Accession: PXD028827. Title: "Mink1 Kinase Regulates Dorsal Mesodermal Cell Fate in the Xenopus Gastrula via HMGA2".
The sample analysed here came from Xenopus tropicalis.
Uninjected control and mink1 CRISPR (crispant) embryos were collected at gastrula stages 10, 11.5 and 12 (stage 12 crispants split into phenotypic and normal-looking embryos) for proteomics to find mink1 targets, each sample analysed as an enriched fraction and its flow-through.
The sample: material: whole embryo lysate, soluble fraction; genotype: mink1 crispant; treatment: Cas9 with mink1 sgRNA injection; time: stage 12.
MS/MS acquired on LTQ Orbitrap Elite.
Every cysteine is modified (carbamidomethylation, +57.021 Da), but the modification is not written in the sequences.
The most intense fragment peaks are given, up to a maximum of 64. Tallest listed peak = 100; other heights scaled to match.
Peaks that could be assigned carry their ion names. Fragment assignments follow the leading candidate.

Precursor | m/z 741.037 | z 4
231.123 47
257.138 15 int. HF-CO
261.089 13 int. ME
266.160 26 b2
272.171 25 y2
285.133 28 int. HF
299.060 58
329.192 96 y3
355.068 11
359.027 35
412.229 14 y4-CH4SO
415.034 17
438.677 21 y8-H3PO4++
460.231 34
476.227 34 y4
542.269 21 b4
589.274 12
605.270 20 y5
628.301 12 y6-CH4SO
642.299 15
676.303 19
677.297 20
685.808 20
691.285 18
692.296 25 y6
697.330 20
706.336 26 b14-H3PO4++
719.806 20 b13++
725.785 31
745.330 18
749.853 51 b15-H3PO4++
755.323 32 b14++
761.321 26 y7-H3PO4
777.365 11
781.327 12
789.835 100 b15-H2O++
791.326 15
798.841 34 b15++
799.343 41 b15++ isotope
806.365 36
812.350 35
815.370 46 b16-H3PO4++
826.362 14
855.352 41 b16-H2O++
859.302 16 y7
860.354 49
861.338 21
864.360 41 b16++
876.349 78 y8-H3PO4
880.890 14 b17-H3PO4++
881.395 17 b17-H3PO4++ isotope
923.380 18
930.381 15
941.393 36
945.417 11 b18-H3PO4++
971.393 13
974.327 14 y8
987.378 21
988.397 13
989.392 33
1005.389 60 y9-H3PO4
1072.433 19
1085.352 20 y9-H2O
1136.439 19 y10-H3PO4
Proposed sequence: KHFESTGRAS(ph)AEGASMMEDS(ph)SEM(ox)GPR (45%); KHFES(ph)TGRASAEGASMMEDS(ph)SEM(ox)GPR (35%); KHFEST(ph)GRASAEGASMMEDS(ph)SEM(ox)GPR (10%)
The fragments leave the site open.